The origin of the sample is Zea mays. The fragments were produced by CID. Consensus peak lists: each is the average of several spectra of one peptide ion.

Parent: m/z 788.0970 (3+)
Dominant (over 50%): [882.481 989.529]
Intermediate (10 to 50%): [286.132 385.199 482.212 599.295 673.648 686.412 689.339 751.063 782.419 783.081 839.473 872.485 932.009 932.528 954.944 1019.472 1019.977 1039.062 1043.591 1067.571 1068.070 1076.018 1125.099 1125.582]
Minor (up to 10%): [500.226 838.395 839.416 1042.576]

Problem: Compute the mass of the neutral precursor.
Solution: Mass (neutral) 2361.269 Da, computed as (m/z − 1.00728) × 3.

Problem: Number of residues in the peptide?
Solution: A total of 22 residues.

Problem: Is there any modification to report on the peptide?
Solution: Modifications to report: none.

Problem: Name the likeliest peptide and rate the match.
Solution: IDGVDVSGIVEHVGLWSPTLIR
Match probability: 99%
Other contenders: nothing close

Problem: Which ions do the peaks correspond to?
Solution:
| m/z | ion |
|---|---|
| 989.529 | y18++ |
| 882.481 | y16++ |
| 1068.070 | y20++ M+1 |
| 686.412 | y6 |
| 932.009 | y17++ |
| 1067.571 | y20++ |
| 1125.099 | y21++ |
| 385.199 | b4 |
| 599.295 | b6 |
| 782.419 | precursor-NH3+++ |
| 872.485 | y7 |
| 689.339 | b14++ |
| 286.132 | b3 |
| 482.212 | b5-H2O |
| 1039.062 | y19++ |
| 1042.576 | y9 |
| 500.226 | b5 |
| 838.395 | b9-H2O |

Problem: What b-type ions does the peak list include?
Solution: b3, b4, b5, b6 and b14.

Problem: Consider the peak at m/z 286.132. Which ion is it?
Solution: Identity of m/z 286.132: b3 - the first 3 residues (IDG), charge 1+.

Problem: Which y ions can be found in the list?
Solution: y6, y7, y9, y16, y17, y18, y19, y20 and y21.